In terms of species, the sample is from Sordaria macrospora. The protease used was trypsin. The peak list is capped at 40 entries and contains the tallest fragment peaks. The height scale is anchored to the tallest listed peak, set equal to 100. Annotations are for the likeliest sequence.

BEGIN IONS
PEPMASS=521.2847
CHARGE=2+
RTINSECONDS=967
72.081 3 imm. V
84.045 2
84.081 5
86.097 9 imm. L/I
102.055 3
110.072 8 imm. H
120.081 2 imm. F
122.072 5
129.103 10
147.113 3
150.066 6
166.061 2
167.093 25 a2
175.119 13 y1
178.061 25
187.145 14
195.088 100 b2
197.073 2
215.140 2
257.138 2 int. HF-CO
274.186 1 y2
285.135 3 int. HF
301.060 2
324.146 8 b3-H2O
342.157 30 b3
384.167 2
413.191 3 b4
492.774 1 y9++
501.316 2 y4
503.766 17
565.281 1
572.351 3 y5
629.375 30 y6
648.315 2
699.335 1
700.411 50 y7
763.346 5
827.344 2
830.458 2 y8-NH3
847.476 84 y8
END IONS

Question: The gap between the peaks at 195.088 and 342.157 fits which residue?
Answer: Subtraction gives 147.069, which matches the residue mass of phenylalanine (F) (147.068).

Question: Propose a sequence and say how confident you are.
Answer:
1. GHFAGANLVR, probability 0.99

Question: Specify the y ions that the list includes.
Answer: y1, y2, y4, y5, y6, y7, y8 and y9.

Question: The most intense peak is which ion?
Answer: The signal at m/z 195.088 corresponds to b2, namely the first 2 residues (GH), charge 1+.